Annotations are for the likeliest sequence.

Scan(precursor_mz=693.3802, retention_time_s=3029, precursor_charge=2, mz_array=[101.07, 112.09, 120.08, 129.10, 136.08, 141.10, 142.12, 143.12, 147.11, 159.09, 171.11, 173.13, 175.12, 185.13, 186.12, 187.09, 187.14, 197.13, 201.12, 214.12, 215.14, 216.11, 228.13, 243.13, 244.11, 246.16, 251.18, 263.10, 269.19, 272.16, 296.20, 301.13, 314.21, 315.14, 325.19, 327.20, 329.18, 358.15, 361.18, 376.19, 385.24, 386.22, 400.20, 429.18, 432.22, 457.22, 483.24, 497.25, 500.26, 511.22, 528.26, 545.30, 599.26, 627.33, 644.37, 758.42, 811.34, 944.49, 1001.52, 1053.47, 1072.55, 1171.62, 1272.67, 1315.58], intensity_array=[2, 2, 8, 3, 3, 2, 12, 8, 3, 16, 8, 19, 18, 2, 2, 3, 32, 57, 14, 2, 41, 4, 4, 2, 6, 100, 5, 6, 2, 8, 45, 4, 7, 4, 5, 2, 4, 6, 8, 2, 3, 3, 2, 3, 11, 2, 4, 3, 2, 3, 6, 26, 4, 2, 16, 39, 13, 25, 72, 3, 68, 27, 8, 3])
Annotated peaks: 246.16 y(2) | 1001.52 y(9) | 1072.55 y(10) | 197.13 b(2)-H2O | 296.20 b(3)-H2O | 215.14 b(2) | 758.42 y(7) | 187.14 a(2) | 1171.62 y(11) | 545.30 y(5) | 944.49 y(8) | 173.13 int. TV-CO | 175.12 y(1) | 644.37 y(6) | 159.09 imm W | 201.12 int. TV | 432.22 y(4) | 361.18 y(3) | 143.12 int. VA-CO | 171.11 int. VA | 1272.67 y(12) | 272.16 int. TVA | 314.21 b(3) | 358.15 int. GWN | 528.26 y(10)-NH3++ | 244.11 int. GW | 228.13 int. VAG | 329.18 int. TVAG | 315.14 int. AGW | 216.11 int. GW-CO | 301.13 int. WN | 385.24 b(4) | 185.13 int. LA | 457.22 int. GWNV | 400.20 int. WNV | 112.09 imm R-NH3 | 214.12 int. NV | 327.20 int. NVL | 186.12 int. NV-CO
Match: ITVAGWNVLADAR (99%)
Chemical formula: C62H100N18O18
Theoretical neutral mass: 1384.7463 Da
Backbone bonds with an ion: 12 of 12
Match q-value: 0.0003
Measured neutral mass: 1384.746 Da
Residues the ladder does not order: none

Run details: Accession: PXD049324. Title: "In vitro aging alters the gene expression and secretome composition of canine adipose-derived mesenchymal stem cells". Species: Canis lupus familiaris. Sample details: strain: adipose-derived mesenchymal stem cells; material: secretome (conditioned culture medium); health: healthy donor; medium: serum-free DMEM low glucose, 48 h; extract: TCA/deoxycholate protein precipitation, trypsin digest. Digestion: trypsin. Data acquired on Q Exactive Plus.